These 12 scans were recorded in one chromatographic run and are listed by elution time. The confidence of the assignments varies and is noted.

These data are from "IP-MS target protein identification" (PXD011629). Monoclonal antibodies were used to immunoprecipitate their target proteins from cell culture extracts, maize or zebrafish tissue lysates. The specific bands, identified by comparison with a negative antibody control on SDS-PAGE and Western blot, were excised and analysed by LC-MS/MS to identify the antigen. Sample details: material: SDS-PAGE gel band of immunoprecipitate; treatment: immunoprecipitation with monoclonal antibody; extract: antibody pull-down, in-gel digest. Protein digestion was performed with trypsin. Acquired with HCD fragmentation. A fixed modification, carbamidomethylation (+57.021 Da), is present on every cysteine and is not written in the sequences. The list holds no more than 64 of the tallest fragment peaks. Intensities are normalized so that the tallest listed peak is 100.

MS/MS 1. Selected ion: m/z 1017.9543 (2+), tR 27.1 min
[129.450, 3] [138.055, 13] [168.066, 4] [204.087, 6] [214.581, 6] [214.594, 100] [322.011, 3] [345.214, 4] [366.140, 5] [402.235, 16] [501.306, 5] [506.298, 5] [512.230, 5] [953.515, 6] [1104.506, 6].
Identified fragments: 345.214 is y3 +PTK | 402.235 is y4 +G | 501.306 is y5 +V | 1104.506 is y10
Proposed peptide: ESEDDLNKESEEEVGPTK - 60%

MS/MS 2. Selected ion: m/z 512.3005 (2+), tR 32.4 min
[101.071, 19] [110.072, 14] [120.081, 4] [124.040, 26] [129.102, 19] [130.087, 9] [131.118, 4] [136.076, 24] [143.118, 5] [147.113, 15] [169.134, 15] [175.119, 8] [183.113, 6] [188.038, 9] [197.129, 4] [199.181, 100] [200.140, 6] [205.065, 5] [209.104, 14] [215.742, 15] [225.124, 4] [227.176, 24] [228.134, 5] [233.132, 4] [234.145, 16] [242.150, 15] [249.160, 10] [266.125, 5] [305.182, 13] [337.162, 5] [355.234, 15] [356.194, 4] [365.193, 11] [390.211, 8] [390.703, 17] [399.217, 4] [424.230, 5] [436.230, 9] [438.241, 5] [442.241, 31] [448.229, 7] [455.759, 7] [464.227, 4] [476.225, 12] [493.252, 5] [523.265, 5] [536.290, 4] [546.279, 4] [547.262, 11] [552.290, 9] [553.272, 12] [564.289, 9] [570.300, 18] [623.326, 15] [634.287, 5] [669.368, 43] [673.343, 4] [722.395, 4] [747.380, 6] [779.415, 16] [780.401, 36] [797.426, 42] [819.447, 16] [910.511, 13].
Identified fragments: 147.113 is y1 +K | 234.145 is y2 +S | 209.104 is b2 +HA | 266.125 is b3 +G | 493.252 is b5 +IN | 564.289 is b6 +A | 129.102 is y1-H2O | 130.087 is y1-NH3 | 476.225 is b5-NH3 | 546.279 is b6-H2O | 547.262 is b6-NH3 | 110.072 is imm. H
Proposed peptide: HAGINALISK - 90%
Chemical formula: C45H78N14O13 | Theoretical neutral mass: 1022.5873 Da | Matched intensity: 16% | Cleavages seen: 6 of 9

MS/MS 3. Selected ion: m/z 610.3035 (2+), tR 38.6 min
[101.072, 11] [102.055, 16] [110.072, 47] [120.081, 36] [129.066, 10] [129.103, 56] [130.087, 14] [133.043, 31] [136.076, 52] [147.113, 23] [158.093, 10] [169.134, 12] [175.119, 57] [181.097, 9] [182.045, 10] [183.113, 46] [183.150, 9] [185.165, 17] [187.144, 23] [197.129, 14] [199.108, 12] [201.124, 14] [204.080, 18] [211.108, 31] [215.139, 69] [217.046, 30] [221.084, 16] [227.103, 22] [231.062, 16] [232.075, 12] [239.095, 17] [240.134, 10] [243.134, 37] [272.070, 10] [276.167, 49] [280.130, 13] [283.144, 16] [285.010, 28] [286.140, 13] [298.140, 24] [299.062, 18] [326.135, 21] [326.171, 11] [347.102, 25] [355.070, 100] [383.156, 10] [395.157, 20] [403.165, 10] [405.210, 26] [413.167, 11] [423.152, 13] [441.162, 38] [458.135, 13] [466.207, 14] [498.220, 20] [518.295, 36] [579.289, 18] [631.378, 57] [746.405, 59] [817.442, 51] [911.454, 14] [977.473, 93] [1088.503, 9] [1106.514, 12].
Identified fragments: 175.119 is y1 +R | 276.167 is y2 +T | 405.210 is y3 +E | 518.295 is y4 +L | 631.378 is y5 +L | 746.405 is y6 +D | 817.442 is y7 +A | 977.473 is y8 +C | 1106.514 is y9 +E | 243.134 is b2 +LE | 403.165 is b3 +C | 158.093 is y1-NH3 | 1088.503 is y9-H2O | 215.139 is a2 | 347.102 is internal CAD | 102.055 is imm. E | 133.043 is imm. C(cam)
Proposed peptide: LECADLLETR - 99%
Chemical formula: C50H86N14O19S | Theoretical neutral mass: 1218.5914 Da | Matched intensity: 39% | Cleavages seen: 9 of 9

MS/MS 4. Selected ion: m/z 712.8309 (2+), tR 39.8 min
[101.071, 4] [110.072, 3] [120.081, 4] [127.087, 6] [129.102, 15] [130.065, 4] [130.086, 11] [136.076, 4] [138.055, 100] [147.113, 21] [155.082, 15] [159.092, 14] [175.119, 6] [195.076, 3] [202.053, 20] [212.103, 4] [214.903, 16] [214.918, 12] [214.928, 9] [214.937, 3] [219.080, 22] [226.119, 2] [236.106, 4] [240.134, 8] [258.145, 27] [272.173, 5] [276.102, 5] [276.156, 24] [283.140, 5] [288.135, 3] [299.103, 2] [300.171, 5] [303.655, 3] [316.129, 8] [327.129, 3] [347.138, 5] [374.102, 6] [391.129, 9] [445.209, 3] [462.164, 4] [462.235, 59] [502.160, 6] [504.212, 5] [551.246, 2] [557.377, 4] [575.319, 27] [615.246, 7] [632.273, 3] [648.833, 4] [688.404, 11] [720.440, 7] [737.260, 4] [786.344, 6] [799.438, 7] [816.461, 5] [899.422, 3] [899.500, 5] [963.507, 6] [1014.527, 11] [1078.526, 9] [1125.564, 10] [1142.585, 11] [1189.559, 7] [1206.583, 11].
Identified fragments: 147.113 is y1 +K | 276.156 is y2 +E | 462.235 is y3 +W | 575.319 is y4 +L | 688.404 is y5 +L | 816.461 is y6 +Q | 1078.526 is y8 +DM[Oxidation] | 1206.583 is y9 +Q | 219.080 is b2 +AM[Oxidation] | 347.138 is b3 +Q | 462.164 is b4 +D | 737.260 is b6 +M[Oxidation]Q | 129.102 is y1-H2O | 130.086 is y1-NH3 | 258.145 is y2-H2O | 445.209 is y3-NH3 | 799.438 is y6-NH3 | 899.500 is y7-CH4SO | 1014.527 is y8-CH4SO | 1142.585 is y9-CH4SO | 1189.559 is y9-NH3 | 155.082 is b2-CH4SO | 283.140 is b3-CH4SO | 786.344 is b7-CH4SO | 276.102 is internal M[Oxidation]Q | 288.135 is internal WE-CO | 300.171 is internal LW | 316.129 is internal WE | 391.129 is internal M[Oxidation]QD | 504.212 is internal DM[Oxidation]QL | 101.071 is imm. Q | 159.092 is imm. W
Proposed peptide: AM[Oxidation]QDM[Oxidation]QLLWEK - 80%; or AM[Oxidation]QDM[Oxidation]QLIWEK - 20%

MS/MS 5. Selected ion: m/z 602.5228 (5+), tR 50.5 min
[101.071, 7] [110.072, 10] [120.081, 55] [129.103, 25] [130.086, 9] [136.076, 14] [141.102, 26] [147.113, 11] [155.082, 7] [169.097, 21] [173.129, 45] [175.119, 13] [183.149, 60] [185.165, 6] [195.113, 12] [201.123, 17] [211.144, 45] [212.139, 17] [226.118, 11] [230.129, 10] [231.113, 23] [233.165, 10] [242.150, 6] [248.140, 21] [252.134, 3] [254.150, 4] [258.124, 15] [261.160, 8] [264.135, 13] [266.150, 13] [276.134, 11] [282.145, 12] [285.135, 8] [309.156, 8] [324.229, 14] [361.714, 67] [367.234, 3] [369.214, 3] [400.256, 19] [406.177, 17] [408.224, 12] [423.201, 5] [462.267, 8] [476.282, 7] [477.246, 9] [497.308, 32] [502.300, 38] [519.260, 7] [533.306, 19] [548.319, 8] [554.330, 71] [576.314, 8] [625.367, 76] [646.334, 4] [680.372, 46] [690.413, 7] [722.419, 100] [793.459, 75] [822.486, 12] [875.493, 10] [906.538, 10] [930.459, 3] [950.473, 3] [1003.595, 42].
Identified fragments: 147.113 is y1 +K | 400.256 is y4 +PGV | 497.308 is y5 +P | 554.330 is y6 +G | 625.367 is y7 +A | 722.419 is y8 +P | 361.714 is y8²⁺ | 276.134 is b2 +QF | 423.201 is b3 +F | 129.103 is y1-H2O | 130.086 is y1-NH3 | 258.124 is b2-H2O | 406.177 is b3-NH3 | 519.260 is b4-NH3 | 646.334 is b5-H2O | 930.459 is b7-H2O | 101.071 is a1 | 248.140 is a2 | 141.102 is internal PA-CO | 155.082 is internal GP | 169.097 is internal PA | 173.129 is internal SL-CO | 183.149 is internal LP-CO | 195.113 is internal PP | 201.123 is internal SL | 211.144 is internal LP | 226.118 is internal PAG | 233.165 is internal FL-CO | 242.150 is internal LQ | 252.134 is internal GPP | 254.150 is internal PGV | 261.160 is internal FL | 264.135 is internal PPS-H2O | 266.150 is internal PPA | 282.145 is internal PPS | 285.135 is internal FH | 309.156 is internal GPPG | 369.214 is internal SLPA | 477.246 is internal PAGPPG | 110.072 is imm. H | 120.081 is imm. F
Proposed peptide: QFFLQFHFKM[Oxidation]EKPPAPPSLPAGPPGVK - 90%
Chemical formula: C145H214N34O34S | Theoretical neutral mass: 3007.5782 Da | Matched intensity: 69% | Cleavages seen: 8 of 26

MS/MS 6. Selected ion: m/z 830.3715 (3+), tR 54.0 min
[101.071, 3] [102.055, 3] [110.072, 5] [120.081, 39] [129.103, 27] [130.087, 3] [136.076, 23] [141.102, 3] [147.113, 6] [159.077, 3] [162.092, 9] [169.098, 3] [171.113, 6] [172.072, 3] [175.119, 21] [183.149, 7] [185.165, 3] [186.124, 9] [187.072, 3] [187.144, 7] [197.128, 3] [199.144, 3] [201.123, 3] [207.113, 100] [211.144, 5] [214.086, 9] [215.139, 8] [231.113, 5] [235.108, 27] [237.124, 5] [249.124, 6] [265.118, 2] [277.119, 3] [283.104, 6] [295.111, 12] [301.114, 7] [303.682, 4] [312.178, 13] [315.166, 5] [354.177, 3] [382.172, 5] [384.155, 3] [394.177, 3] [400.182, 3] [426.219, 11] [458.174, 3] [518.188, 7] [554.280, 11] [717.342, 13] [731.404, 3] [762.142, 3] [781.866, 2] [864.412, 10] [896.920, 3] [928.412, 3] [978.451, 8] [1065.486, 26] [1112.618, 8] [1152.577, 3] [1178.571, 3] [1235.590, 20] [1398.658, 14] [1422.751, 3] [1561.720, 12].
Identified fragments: 175.119 is y1 +R | 312.178 is y2 +H | 426.219 is y3 +N | 554.280 is y4 +Q | 717.342 is y5 +Y | 864.412 is y6 +F | 978.451 is y7 +N | 1065.486 is y8 +S | 1178.571 is y9 +L | 1235.590 is y10 +G | 1398.658 is y11 +Y | 1561.720 is y12 +Y | 928.412 is y14²⁺ +FM[Oxidation] | 235.108 is b2 +SF | 518.188 is b5-NH3 | 207.113 is a2 | 159.077 is internal EG-CO | 171.113 is internal GL | 172.072 is internal GN | 187.072 is internal EG | 201.123 is internal LS | 249.124 is internal FE-CO | 277.119 is internal FE | 283.104 is internal EGN-H2O | 295.111 is internal FM[Oxidation] | 301.114 is internal EGN | 315.166 is internal LSN | 384.155 is internal YYG | 394.177 is internal VFM[Oxidation] | 400.182 is internal EGNV | 458.174 is internal FM[Oxidation]Y | 101.071 is imm. Q | 102.055 is imm. E | 110.072 is imm. H | 120.081 is imm. F | 136.076 is imm. Y
Proposed peptide: SFEGNVFM[Oxidation]YYGLSNFYQNHR - 99%
Chemical formula: C114H153N29O33S | Theoretical neutral mass: 2488.0906 Da | Matched intensity: 74% | Cleavages seen: 14 of 19

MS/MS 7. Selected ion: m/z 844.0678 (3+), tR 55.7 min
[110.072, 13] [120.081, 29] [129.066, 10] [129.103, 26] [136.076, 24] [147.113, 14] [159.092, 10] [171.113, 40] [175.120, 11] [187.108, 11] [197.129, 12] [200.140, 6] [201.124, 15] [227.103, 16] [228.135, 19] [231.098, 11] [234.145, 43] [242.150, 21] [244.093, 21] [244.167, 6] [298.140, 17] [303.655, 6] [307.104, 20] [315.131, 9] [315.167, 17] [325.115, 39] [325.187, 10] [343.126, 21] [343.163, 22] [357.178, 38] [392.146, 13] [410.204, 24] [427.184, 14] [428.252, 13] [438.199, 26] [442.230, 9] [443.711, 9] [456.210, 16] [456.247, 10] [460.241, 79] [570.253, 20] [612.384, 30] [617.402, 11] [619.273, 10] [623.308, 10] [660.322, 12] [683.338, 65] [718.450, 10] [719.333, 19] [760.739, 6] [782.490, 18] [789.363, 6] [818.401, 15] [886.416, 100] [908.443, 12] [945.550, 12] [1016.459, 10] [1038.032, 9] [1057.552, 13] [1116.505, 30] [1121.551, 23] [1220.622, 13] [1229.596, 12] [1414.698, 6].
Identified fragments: 147.113 is y1 +K | 234.145 is y2 +S | 460.241 is y4 +PE | 660.322 is y6 +AE | 789.363 is y7 +E | 886.416 is y8 +P | 443.711 is y8²⁺ | 1116.505 is y10 +TE | 1229.596 is y11 +I | 343.126 is b4 | 456.210 is b5 +L | 570.253 is b6 +N | 683.338 is b7 +L | 1414.698 is b13 | 129.103 is y1-H2O | 442.230 is y4-H2O | 325.115 is b4-H2O | 438.199 is b5-H2O | 315.131 is a4 | 200.140 is internal LN-CO | 201.124 is internal SL | 227.103 is internal EP | 228.135 is internal LN | 231.098 is internal TE | 298.140 is internal PEA | 315.167 is internal SLN | 343.163 is internal DVQ | 392.146 is internal FED | 427.184 is internal EPEA | 428.252 is internal SLNL | 120.081 is imm. F
Proposed peptide: [Gln->pyro-Glu]-QGSSLNLFEDVQITEPEAEPESK - 99%
Chemical formula: C109H168N26O43 | Theoretical neutral mass: 2529.1759 Da | Matched intensity: 59% | Cleavages seen: 12 of 22
Probably co-isolated: LGADVTAVEFLGHVGGVGIDM[Oxidation]EISK, 3+, precursor 844.10. Ions: 171.113 is b2 | 242.150 is b3 | 357.178 is b4 | 456.247 is b5 | 623.308 is y5 | 908.443 is y8 | 1121.551 is y11 | 1220.622 is y12

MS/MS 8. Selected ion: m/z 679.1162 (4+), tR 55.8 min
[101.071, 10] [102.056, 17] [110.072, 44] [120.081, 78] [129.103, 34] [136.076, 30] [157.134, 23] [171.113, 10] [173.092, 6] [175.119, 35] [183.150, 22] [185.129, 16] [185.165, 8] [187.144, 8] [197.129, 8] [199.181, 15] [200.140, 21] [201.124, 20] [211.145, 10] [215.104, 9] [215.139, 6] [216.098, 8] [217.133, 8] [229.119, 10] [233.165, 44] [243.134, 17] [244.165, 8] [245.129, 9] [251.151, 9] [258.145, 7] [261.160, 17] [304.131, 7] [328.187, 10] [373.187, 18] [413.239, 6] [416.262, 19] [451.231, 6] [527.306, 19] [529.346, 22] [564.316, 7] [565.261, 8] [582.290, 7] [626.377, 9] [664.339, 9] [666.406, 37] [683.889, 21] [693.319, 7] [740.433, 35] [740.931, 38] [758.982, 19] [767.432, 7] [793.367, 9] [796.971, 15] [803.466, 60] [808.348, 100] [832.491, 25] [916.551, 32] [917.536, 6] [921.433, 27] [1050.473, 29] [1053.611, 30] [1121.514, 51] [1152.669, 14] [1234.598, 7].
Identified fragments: 175.119 is y1 +R | 416.262 is y3 +LQ | 529.346 is y4 +I | 666.406 is y5 +H | 803.466 is y6 +H | 916.551 is y7 +L | 1053.611 is y8 +H | 527.306 is y8²⁺ | 1152.669 is y9 +V | 626.377 is y10²⁺ +V | 683.889 is y11²⁺ +D | 740.433 is y12²⁺ +L | 796.971 is y13²⁺ +I | 832.491 is y14²⁺ +A | 565.261 is b5 | 693.319 is b6 +Q | 808.348 is b7 +D | 921.433 is b8 +L | 1050.473 is b9 +E | 1121.514 is b10 +A | 1234.598 is b11 +I | 157.134 is internal AI-CO | 185.129 is internal AI | 201.124 is internal DL-CO | 215.104 is internal DV | 215.139 is internal LE-CO | 229.119 is internal DL | 243.134 is internal LE | 251.151 is internal HL | 328.187 is internal LDV | 413.239 is internal AILD | 451.231 is internal DVVH | 101.071 is imm. Q | 102.056 is imm. E | 110.072 is imm. H | 136.076 is imm. Y | 740.931 is y12²⁺ M+1
Proposed peptide: KGYSEQDLEAILDVVHLHHILQR - 99%
Chemical formula: C121H193N35O36 | Theoretical neutral mass: 2712.4347 Da | Matched intensity: 68% | Cleavages seen: 17 of 22

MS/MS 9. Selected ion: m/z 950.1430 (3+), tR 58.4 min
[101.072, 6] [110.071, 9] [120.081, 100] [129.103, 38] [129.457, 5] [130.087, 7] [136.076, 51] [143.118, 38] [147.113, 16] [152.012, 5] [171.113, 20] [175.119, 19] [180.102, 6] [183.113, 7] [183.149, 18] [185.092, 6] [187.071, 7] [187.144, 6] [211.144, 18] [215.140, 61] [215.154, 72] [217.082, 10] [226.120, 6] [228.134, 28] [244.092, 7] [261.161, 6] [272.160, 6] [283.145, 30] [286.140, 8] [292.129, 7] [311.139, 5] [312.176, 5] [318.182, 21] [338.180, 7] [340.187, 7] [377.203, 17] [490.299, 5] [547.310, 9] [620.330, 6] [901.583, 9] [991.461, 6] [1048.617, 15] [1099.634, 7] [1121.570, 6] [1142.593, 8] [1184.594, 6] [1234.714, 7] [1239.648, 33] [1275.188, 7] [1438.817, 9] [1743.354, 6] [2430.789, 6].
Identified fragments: 175.119 is y1 +R | 312.176 is y2 +H | 1142.593 is y9 | 1239.648 is y10 +P | 620.330 is y10²⁺ | 171.113 is b2 +GL | 286.140 is b3 +D | 143.118 is a2 | 101.072 is imm. Q | 110.071 is imm. H | 120.081 is imm. F | 136.076 is imm. Y
Proposed peptide: GLDSTGVELVVNYDFPPTLQDYIHR - 90%
Chemical formula: C129H194N32O41 | Theoretical neutral mass: 2847.4079 Da | Matched intensity: 37% | Cleavages seen: 6 of 24

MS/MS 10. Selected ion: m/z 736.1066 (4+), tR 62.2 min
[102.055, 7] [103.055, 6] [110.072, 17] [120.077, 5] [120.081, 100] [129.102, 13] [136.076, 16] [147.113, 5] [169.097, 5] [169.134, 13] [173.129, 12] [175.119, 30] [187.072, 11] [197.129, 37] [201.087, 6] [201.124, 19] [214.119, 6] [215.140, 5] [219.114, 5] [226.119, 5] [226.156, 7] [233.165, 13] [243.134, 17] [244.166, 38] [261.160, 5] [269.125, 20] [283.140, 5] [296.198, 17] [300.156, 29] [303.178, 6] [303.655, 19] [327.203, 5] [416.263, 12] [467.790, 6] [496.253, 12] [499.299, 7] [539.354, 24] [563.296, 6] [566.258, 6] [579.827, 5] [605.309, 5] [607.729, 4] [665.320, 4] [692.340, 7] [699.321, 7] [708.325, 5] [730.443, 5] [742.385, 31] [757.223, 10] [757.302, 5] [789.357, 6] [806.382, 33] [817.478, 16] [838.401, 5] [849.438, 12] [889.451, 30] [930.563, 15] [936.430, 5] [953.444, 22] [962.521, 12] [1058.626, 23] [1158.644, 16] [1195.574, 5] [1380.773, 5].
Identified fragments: 175.119 is y1 +R | 303.178 is y2 +Q | 416.263 is y3 +L | 563.296 is y4 +M[Oxidation] | 692.340 is y5 +E | 806.382 is y6 +N | 1195.574 is y9 +ELF | 243.134 is b2 +LE | 708.325 is b12²⁺ | 838.401 is b14²⁺ +LF | 499.299 is y4-CH4SO | 742.385 is y6-CH4SO | 789.357 is y6-NH3 | 889.451 is y7-CH4SO | 936.430 is y7-NH3 | 699.321 is b12-H2O²⁺ | 215.140 is a2 | 102.055 is imm. E | 110.072 is imm. H | 120.081 is imm. F
Proposed peptide: LEDNKEHSFEVSLFAELFNEM[Oxidation]LQR - 90%
Chemical formula: C130H197N33O43S | Theoretical neutral mass: 2940.3964 Da | Matched intensity: 39% | Cleavages seen: 10 of 23

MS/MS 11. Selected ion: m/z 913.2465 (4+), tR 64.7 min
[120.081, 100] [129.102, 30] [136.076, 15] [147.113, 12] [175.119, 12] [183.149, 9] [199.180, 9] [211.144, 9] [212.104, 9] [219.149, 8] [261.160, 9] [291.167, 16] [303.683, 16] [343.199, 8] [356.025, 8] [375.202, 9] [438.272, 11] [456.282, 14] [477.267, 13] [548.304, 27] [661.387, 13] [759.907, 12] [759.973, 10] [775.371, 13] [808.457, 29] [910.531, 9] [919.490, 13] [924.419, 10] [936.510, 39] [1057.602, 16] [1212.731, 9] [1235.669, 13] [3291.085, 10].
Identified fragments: 147.113 is y1 +K | 291.167 is y3 +SG | 477.267 is y5 +SV | 548.304 is y6 +A | 661.387 is y7 +L | 808.457 is y8 +F | 936.510 is y9 +Q | 343.199 is b4 | 456.282 is b5 +L | 910.531 is b9 | 1057.602 is b10 +F | 129.102 is y1-H2O | 919.490 is y9-NH3 | 1235.669 is y12-H2O | 438.272 is b5-H2O | 183.149 is internal PL-CO | 211.144 is internal PL | 261.160 is internal FL | 375.202 is internal FVQ | 120.081 is imm. F
Proposed peptide: AGLTLKPQTFPLTVTDRPVM[Oxidation]DVAFVQFLASVSGK - 90%
Chemical formula: C167H269N41O48S | Theoretical neutral mass: 3648.9589 Da | Matched intensity: 74% | Cleavages seen: 11 of 33

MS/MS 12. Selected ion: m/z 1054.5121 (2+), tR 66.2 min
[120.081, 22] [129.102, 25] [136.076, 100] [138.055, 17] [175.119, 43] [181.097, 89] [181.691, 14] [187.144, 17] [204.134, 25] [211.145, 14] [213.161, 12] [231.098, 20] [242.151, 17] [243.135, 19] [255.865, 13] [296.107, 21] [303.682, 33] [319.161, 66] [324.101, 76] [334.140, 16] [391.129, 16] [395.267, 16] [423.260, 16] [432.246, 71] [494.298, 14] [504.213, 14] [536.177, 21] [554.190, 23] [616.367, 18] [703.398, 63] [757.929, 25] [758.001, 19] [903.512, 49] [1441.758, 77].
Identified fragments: 204.134 is y2 +GK | 319.161 is y3 +D | 432.246 is y4 +I | 616.367 is y6 +AI | 703.398 is y7 +S | 903.512 is y9 +SL | 1441.758 is y13 | 324.101 is b2 +YC | 554.190 is b4 +TE | 129.102 is y1-H2O | 536.177 is b4-H2O | 296.107 is a2 | 231.098 is internal TE | 243.135 is internal EI | 391.129 is internal CTE | 504.213 is internal CTEI | 120.081 is imm. F | 136.076 is imm. Y
Proposed peptide: YCTEIFDYLSLSAIIDGK - 99%
Chemical formula: C96H146N20O31S | Theoretical neutral mass: 2107.0184 Da | Matched intensity: 66% | Cleavages seen: 9 of 17